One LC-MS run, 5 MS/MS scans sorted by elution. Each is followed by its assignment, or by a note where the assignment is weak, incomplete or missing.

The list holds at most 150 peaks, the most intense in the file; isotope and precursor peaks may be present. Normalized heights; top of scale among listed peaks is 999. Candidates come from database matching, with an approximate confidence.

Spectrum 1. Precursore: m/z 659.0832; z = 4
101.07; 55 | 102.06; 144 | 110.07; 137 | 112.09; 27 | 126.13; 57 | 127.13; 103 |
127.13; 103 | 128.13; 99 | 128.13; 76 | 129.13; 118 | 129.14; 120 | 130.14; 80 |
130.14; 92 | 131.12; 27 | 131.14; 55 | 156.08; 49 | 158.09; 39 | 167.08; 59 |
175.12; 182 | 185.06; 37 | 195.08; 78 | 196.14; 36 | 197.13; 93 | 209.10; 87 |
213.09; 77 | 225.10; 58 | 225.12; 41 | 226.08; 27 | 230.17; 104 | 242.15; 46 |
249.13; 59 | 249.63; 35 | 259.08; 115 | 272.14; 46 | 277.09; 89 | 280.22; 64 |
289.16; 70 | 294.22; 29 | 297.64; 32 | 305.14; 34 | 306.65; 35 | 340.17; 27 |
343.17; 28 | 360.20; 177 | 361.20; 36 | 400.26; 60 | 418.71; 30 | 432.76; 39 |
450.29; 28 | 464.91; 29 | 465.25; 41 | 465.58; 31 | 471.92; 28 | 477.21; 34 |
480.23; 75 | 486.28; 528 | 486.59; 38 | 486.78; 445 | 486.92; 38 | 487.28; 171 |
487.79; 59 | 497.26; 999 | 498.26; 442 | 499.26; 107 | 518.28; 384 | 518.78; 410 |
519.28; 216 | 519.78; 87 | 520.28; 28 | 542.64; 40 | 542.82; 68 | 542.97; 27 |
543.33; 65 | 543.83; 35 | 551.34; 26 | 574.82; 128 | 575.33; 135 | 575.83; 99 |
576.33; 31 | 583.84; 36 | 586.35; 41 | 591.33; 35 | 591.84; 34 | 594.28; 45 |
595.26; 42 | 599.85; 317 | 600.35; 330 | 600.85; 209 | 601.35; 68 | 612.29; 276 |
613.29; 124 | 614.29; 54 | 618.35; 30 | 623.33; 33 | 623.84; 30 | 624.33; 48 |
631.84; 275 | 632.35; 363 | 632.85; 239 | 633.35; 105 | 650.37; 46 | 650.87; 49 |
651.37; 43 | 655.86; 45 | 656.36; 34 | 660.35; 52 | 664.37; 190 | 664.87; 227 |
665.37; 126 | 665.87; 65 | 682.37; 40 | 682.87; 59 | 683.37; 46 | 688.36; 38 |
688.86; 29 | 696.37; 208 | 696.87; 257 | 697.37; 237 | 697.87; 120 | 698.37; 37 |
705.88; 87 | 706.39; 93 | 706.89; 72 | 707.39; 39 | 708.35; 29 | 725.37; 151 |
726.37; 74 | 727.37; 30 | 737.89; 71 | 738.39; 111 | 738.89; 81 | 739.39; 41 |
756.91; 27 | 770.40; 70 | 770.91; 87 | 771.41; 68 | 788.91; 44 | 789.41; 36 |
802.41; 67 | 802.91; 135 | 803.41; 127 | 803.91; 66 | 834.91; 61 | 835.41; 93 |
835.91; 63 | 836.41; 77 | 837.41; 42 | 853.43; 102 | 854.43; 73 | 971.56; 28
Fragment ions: 175.12 y1 +R, 289.16 y2 +N, 294.22 b1 2+ +(+229.16)-K(+229.16), 518.28 b5 2+, 574.82 b6 2+ +L, 631.84 b7 2+ +N, 696.37 b8 2+ +E, 158.09 y1-NH3, 272.14 y2-NH3, 971.56 b5-CH4SO, 623.33 b7-NH3 2+, 101.07 imm. Q, 102.06 imm. E, 110.07 imm. H, 112.09 imm. R-NH3, 230.17 intact tag, 126.13 reporter ion, 127.13 reporter ion, 127.13 reporter ion, 128.13 reporter ion, 128.13 reporter ion, 129.13 reporter ion, 129.14 reporter ion, 130.14 reporter ion, 130.14 reporter ion, 131.14 reporter ion, 518.78 b5 2+ isotope, 519.28 b5 2+ 2nd isotope, 519.78 b5 2+ 3rd isotope, 575.33 b6 2+ isotope, 575.83 b6 2+ 2nd isotope, 576.33 b6 2+ 3rd isotope, 623.84 b7-NH3 2+ isotope, 632.35 b7 2+ isotope, 632.85 b7 2+ 2nd isotope, 633.35 b7 2+ 3rd isotope, 696.87 b8 2+ isotope, 697.37 b8 2+ 2nd isotope, 697.87 b8 2+ 3rd isotope
Proposed peptide: (+229.16)-K(+229.16)M(+15.99)EGDLNEMEIQLN(+0.98)HSNR (possible); (+229.16)-K(+229.16)M(+15.99)EGDLNEMEIQ(+0.98)LNHSNR (unlikely); (+229.16)-K(+229.16)M(+15.99)EGDLN(+0.98)EMEIQLNHSNR (unlikely)
The doubt is over which residue is modified.
Neutral mass: 2632.304 Da

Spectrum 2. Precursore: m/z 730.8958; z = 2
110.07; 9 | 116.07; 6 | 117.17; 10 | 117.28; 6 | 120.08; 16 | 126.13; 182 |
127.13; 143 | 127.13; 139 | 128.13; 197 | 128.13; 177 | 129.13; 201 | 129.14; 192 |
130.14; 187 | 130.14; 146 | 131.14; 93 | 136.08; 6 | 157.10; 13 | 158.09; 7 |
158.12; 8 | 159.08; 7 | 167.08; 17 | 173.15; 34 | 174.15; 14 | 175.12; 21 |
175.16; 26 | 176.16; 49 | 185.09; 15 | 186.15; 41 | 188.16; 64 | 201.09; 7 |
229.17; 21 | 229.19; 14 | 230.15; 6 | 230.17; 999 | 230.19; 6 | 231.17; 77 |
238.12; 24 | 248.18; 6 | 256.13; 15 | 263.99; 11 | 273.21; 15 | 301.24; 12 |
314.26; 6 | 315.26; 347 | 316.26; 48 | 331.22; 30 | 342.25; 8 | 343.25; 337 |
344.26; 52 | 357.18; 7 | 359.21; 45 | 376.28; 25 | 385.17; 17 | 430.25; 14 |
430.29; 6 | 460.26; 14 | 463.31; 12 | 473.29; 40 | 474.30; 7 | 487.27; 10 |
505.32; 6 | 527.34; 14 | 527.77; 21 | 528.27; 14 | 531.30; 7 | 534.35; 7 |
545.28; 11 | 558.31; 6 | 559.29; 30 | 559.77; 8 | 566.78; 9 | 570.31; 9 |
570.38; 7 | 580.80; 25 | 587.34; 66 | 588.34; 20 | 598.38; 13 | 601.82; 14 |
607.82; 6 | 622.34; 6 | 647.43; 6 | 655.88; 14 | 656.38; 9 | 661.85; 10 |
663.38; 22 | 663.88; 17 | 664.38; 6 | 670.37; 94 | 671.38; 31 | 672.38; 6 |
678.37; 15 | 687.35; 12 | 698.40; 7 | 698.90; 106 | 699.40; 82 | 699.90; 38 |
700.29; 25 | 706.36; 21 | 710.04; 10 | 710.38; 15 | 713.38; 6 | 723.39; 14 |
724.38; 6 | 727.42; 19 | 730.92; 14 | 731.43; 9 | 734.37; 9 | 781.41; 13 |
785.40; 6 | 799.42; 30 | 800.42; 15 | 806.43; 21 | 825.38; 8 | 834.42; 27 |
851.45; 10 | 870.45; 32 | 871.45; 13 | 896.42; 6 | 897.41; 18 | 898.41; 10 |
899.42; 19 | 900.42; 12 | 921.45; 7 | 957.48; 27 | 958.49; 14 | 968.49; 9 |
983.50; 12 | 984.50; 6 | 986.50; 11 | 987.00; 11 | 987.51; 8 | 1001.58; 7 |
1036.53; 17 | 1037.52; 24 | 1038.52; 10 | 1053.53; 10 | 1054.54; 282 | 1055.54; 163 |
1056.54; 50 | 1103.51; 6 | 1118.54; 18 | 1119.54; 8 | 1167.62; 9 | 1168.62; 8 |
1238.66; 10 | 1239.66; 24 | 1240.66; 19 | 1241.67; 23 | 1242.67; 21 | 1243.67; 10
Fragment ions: 376.28 y1 +K(+229.16), 473.29 y2 +D(-18.01), 587.34 y3 +N, 734.37 y4 +M(+15.99), 1118.54 y8, 559.77 y8 2+, 343.25 b1 +(+229.16)-I, 527.34 b3 +PS, 598.38 b4 +A, 727.42 b5 +E, 570.31 y3-NH3, 670.37 y4-CH4SO, 799.42 y5-CH4SO, 870.45 y6-CH4SO, 957.48 y7-CH4SO, 1054.54 y8-CH4SO, 527.77 y8-CH4SO 2+, 315.26 a1, 570.38 a4, 698.90 precursor-CH4SO 2+, 238.12 int PSA-H2O, 256.13 int PSA, 385.17 int PSAE, 230.17 intact tag, 126.13 reporter ion, 127.13 reporter ion, 127.13 reporter ion, 128.13 reporter ion, 128.13 reporter ion, 129.13 reporter ion, 129.14 reporter ion, 130.14 reporter ion, 130.14 reporter ion, 131.14 reporter ion, 231.17 intact tag isotope, 316.26 a1 isotope, 344.26 b1 isotope, 474.30 y2 isotope, 528.27 y8-CH4SO 2+ isotope, 588.34 y3 isotope, 671.38 y4-CH4SO isotope, 672.38 y4-CH4SO 2nd isotope, 699.40 precursor-CH4SO 2+ isotope, 699.90 precursor-CH4SO 2+ 2nd isotope, 800.42 y5-CH4SO isotope, 871.45 y6-CH4SO isotope, 958.49 y7-CH4SO isotope, 1055.54 y8-CH4SO isotope, 1056.54 y8-CH4SO 2nd isotope, 1119.54 y8 isotope
Proposed peptide: (+229.16)-IPSAEM(+15.99)ND(-18.01)K(+229.16) (probable)
Chemical formula: C57[13C]8H107N13[15N]2O20S
Bond coverage: 7 of 8
Taxon: Mus musculus
Neutral mass: 1459.777 Da

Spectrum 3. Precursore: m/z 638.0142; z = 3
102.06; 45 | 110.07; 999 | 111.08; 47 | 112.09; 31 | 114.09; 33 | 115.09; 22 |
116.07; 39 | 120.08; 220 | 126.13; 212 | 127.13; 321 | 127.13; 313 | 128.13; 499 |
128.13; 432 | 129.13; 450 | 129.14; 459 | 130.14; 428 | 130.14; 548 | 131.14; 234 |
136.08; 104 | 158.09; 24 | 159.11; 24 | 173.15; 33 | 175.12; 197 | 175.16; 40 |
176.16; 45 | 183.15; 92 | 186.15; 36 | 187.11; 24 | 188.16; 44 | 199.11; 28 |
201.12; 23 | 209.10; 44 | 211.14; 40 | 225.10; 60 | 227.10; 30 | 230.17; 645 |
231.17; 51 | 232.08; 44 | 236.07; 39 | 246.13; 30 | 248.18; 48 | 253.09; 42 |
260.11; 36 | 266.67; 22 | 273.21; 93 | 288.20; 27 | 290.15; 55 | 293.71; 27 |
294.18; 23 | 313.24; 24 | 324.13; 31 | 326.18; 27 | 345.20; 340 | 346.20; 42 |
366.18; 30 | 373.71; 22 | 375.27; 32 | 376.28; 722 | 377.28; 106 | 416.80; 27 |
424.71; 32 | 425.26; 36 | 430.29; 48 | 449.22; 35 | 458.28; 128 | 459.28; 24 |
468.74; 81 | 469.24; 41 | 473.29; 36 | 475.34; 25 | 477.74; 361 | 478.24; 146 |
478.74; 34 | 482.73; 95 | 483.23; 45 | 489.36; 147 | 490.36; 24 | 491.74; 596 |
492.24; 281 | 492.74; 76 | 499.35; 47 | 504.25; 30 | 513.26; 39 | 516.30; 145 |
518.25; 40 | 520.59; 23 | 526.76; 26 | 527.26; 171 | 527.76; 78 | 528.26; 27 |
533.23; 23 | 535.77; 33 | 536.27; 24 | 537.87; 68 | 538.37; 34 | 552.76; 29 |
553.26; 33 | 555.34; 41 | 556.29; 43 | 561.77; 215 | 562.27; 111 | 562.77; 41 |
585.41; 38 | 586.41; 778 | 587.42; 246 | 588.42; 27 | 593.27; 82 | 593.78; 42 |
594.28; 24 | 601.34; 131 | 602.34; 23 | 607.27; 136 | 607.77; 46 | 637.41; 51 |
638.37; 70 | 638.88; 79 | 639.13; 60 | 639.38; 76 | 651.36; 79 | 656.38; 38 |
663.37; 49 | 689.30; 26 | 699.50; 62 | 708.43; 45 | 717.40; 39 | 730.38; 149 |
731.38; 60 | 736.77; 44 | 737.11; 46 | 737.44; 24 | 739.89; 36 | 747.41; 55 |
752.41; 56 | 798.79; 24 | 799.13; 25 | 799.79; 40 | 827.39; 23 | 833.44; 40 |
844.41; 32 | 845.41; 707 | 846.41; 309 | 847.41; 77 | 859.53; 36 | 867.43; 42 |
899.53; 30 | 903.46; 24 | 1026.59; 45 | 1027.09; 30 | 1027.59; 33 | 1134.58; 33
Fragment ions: 376.28 y1 +K(+229.16), 489.36 y2 +I, 586.41 y3 +P, 293.71 y3 2+, 699.50 y4 +I, 859.53 y5 +C(+57.02), 345.20 b1 +(+229.16)-D, 458.28 b2 +L, 601.34 b3 +E(+14.02), 730.38 b4 +E, 845.41 b5 +D, 491.74 b6 2+ +H, 527.26 b7 2+ +A, 607.27 b8 2+ +C(+57.02), 827.39 b5-H2O, 482.73 b6-H2O 2+, 518.25 b7-H2O 2+, 430.29 a2, 183.15 int IP-CO, 209.10 int HA, 211.14 int IP, 225.10 int DH-CO, 232.08 int AC(+57.02), 253.09 int DH, 324.13 int DHA, 102.06 imm. E, 110.07 imm. H, 230.17 intact tag, 126.13 reporter ion, 127.13 reporter ion, 127.13 reporter ion, 128.13 reporter ion, 128.13 reporter ion, 129.13 reporter ion, 129.14 reporter ion, 130.14 reporter ion, 130.14 reporter ion, 131.14 reporter ion, 111.08 imm. H isotope, 231.17 intact tag isotope, 346.20 b1 isotope, 377.28 y1 isotope, 459.28 b2 isotope, 483.23 b6-H2O 2+ isotope, 490.36 y2 isotope, 492.24 b6 2+ isotope, 492.74 b6 2+ 2nd isotope, 527.76 b7 2+ isotope, 528.26 b7 2+ 2nd isotope, 587.42 y3 isotope, 588.42 y3 2nd isotope, 602.34 b3 isotope, 607.77 b8 2+ isotope, 731.38 b4 isotope, 846.41 b5 isotope, 847.41 b5 2nd isotope
Proposed peptide: (+229.16)-DLE(+14.02)EDHAC(+57.02)IPIK(+229.16) (probable)
Chemical formula: C78[13C]8H140N18[15N]2O26S
Bond coverage: 11 of 11
Taxon: Mus musculus
Neutral mass: 1911.021 Da

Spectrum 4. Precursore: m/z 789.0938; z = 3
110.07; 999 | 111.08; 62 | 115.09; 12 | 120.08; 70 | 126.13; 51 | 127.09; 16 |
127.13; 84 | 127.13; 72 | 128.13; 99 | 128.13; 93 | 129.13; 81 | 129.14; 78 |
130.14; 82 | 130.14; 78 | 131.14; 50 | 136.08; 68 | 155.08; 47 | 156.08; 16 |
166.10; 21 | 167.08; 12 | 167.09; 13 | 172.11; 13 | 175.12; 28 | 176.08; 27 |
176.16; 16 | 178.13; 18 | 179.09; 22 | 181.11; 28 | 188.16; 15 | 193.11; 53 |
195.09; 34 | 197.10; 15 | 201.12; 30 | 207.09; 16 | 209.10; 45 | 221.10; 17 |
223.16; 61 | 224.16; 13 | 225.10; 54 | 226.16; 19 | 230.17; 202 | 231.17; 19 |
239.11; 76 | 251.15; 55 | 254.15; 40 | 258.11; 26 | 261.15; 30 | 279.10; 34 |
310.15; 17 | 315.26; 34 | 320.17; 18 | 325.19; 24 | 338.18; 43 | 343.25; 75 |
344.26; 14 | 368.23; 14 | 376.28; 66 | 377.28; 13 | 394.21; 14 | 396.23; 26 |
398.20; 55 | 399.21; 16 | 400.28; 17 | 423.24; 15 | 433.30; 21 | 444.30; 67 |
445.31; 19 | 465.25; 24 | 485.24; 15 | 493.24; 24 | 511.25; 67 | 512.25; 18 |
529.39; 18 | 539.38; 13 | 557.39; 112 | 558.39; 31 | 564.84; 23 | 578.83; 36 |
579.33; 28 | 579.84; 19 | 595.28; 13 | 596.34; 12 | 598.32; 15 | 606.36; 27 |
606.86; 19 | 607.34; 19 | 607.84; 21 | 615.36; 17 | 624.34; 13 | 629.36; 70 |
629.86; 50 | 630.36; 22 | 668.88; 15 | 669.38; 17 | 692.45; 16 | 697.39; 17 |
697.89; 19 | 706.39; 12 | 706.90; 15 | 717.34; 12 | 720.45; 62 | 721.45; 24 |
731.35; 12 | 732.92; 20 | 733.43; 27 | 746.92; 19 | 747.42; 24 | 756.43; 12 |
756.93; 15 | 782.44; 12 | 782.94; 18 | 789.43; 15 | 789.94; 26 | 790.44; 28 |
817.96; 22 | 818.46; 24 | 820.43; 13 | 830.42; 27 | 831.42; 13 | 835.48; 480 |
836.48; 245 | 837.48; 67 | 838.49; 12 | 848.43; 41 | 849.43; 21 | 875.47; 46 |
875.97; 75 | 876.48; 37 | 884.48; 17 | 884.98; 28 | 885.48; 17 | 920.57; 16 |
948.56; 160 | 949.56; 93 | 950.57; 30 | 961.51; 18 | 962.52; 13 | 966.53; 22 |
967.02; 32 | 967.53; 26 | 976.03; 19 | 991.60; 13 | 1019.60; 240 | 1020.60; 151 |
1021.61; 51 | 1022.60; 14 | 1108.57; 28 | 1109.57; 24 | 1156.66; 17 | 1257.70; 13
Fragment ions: 261.15 y2 +IE, 398.20 y3 +H, 485.24 y4 +S, 598.32 y5 +L, 1108.57 y11, 343.25 b1 +(+229.16)-L, 444.30 b2 +T, 557.39 b3 +L, 720.45 b4 +Y, 835.48 b5 +D, 948.56 b6 +I, 1019.60 b7 +A, 1156.66 b8 +H, 578.83 b8 2+, 1257.70 b9 +T, 629.36 b9 2+, 706.39 b11 2+ +PG, 884.48 b15 2+, 539.38 b3-H2O, 668.88 b10-H2O 2+, 697.39 b11-H2O 2+, 746.92 b12-H2O 2+, 782.44 b13-H2O 2+, 817.96 b14-H2O 2+, 875.47 b15-H2O 2+, 315.26 a1, 529.39 a3, 692.45 a4, 920.57 a6, 991.60 a7, 127.09 int PG-CO, 155.08 int PG, 181.11 int AH-CO, 197.10 int SH-CO, 201.12 int LS, 207.09 int SH-H2O, 209.10 int AH, 221.10 int HT-H2O, 223.16 int HI-CO, 225.10 int SH, 239.11 int HT, 251.15 int HI, 254.15 int PGV, 258.11 int AAD, 279.10 int YD, 310.15 int AHT, 320.17 int LSH-H2O, 325.19 int PGVA, 338.18 int LSH, 396.23 int PGVAA, 423.24 int IAHT, 511.25 int PGVAAD, 110.07 imm. H, 136.08 imm. Y, 230.17 intact tag, 126.13 reporter ion, 127.13 reporter ion, 127.13 reporter ion, 128.13 reporter ion, 128.13 reporter ion, 129.13 reporter ion, 129.14 reporter ion, 130.14 reporter ion, 130.14 reporter ion, 131.14 reporter ion, 111.08 imm. H isotope, 224.16 int HI-CO isotope, 231.17 intact tag isotope, 344.26 b1 isotope, 399.21 y3 isotope, 445.31 b2 isotope, 512.25 int PGVAAD isotope, 558.39 b3 isotope, 579.33 b8 2+ isotope, 579.84 b8 2+ 2nd isotope, 629.86 b9 2+ isotope, 630.36 b9 2+ 2nd isotope, 669.38 b10-H2O 2+ isotope, 697.89 b11-H2O 2+ isotope, 706.90 b11 2+ isotope, 721.45 b4 isotope, 747.42 b12-H2O 2+ isotope, 782.94 b13-H2O 2+ isotope, 818.46 b14-H2O 2+ isotope, 836.48 b5 isotope, 837.48 b5 2nd isotope, 838.49 b5 3rd isotope, 875.97 b15-H2O 2+ isotope, 876.48 b15-H2O 2+ 2nd isotope, 884.98 b15 2+ isotope, 885.48 b15 2+ 2nd isotope, 949.56 b6 isotope, 950.57 b6 2nd isotope, 1020.60 b7 isotope, 1021.61 b7 2nd isotope, 1022.60 b7 3rd isotope, 1109.57 y11 isotope
Proposed peptide: (+229.16)-LTLYDIAHTPGVAADLSHIE (confident)
Chemical formula: C104[13C]4H170N25[15N]O33
Bond coverage: 14 of 19
Taxon: Mus musculus
Neutral mass: 2364.260 Da

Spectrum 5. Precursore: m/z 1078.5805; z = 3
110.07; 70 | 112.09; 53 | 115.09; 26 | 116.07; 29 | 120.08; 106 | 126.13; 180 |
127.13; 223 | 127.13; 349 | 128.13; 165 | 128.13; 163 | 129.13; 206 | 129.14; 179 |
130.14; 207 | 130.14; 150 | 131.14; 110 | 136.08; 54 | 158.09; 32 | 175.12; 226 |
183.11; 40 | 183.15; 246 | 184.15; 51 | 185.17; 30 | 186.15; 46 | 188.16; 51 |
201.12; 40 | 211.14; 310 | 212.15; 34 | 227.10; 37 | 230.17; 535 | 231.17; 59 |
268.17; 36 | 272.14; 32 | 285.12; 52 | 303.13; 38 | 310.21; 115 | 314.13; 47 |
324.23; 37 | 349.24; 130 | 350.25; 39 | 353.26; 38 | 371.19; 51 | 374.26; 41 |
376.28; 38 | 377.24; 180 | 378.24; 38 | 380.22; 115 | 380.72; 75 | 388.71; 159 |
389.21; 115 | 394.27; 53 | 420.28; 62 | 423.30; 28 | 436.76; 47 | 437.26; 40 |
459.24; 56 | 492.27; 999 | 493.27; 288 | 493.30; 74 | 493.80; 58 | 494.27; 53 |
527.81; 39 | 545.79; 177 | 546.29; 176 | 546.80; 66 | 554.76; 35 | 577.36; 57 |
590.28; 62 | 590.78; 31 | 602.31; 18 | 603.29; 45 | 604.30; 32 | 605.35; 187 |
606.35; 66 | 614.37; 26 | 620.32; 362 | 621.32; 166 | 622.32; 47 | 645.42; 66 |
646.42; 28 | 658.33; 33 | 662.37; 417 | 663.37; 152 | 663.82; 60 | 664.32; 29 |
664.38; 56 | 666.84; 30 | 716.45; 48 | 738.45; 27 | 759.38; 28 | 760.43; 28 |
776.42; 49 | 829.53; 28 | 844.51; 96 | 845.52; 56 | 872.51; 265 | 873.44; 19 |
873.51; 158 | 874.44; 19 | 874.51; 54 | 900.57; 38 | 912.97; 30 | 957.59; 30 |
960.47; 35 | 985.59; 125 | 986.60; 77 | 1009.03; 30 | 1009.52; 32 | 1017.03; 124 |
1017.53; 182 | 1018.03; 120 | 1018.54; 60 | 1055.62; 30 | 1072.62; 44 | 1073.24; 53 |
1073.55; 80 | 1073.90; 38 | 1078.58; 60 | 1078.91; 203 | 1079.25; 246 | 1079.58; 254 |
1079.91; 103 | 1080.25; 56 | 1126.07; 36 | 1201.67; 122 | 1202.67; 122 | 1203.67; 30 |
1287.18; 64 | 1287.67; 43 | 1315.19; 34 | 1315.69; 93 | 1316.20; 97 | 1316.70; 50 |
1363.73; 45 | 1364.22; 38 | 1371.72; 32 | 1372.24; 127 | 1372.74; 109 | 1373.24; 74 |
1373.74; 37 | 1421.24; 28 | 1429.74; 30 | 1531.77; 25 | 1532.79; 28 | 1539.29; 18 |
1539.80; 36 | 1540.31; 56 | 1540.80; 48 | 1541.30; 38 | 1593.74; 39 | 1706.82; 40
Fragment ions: 175.12 y1 +R, 620.32 y5, 776.42 y6 +R, 388.71 y6 2+, 545.79 y9 2+ +LSN, 666.84 y11 2+ +QN, 1017.03 y17 2+, 1315.19 y23 2+, 1371.72 y24 2+ +L, 377.24 b1 +(+229.16)-F, 492.27 b2 +D, 605.35 b3 +L, 662.37 b4 +G, 872.51 b6 +PL, 985.59 b7 +L, 1072.62 b8 +S, 1201.67 b9 +E, 158.09 y1-NH3, 272.14 y2-NH3, 602.31 y5-H2O, 603.29 y5-NH3, 873.44 y7-NH3, 960.47 y8-NH3, 1073.55 y9-NH3, 658.33 y11-NH3 2+, 1593.74 y13-NH3, 1706.82 y14-NH3, 349.24 a1, 577.36 a3, 844.51 a6, 957.59 a7, 1078.58 precursor 3+, 183.11 int LS-H2O, 183.15 int PL-CO, 201.12 int LS, 211.14 int PL, 227.10 int EP, 268.17 int LGP, 310.21 int PLV, 314.13 int SEP, 324.23 int PLL, 423.30 int PLVL, 112.09 imm. R-NH3, 120.08 imm. F, 136.08 imm. Y, 230.17 intact tag, 126.13 reporter ion, 127.13 reporter ion, 127.13 reporter ion, 128.13 reporter ion, 128.13 reporter ion, 129.13 reporter ion, 129.14 reporter ion, 130.14 reporter ion, 130.14 reporter ion, 131.14 reporter ion, 184.15 int PL-CO isotope, 212.15 int PL isotope, 231.17 intact tag isotope, 350.25 a1 isotope, 378.24 b1 isotope, 389.21 y6 2+ isotope, 493.27 b2 isotope, 494.27 b2 2nd isotope, 546.29 y9 2+ isotope, 546.80 y9 2+ 2nd isotope, 604.30 y5-NH3 isotope, 606.35 b3 isotope, 621.32 y5 isotope, 622.32 y5 2nd isotope, 663.37 b4 isotope, 664.38 b4 2nd isotope, 845.52 a6 isotope, 873.51 b6 isotope, 874.44 y7-NH3 isotope, 986.60 b7 isotope, 1017.53 y17 2+ isotope, 1018.03 y17 2+ 2nd isotope, 1018.54 y17 2+ 3rd isotope, 1078.91 precursor 3+ isotope, 1079.25 precursor 3+ 2nd isotope, 1079.58 precursor 3+ 3rd isotope, 1202.67 b9 isotope, 1203.67 b9 2nd isotope, 1315.69 y23 2+ isotope, 1316.20 y23 2+ 2nd isotope, 1316.70 y23 2+ 3rd isotope
Proposed peptide: (+229.16)-FDLGPLLSEPLVLYN(+0.98)QNLSNRPSFNR (possible); (+229.16)-FDLGPLLSEPLVLYNQN(+0.98)LSNRPSFNR (unlikely); (+229.16)-FDLGPLLSEPLVLYNQ(+0.98)NLSNRPSFNR (unlikely)
The doubt is over which residue is modified.
Taxon: Mus musculus
Neutral mass: 3232.720 Da

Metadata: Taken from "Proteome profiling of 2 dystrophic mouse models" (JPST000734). Organism: Mus musculus. Digest: trypsin. The mass spectrometer used was Q Exactive, with HCD as the fragmentation method.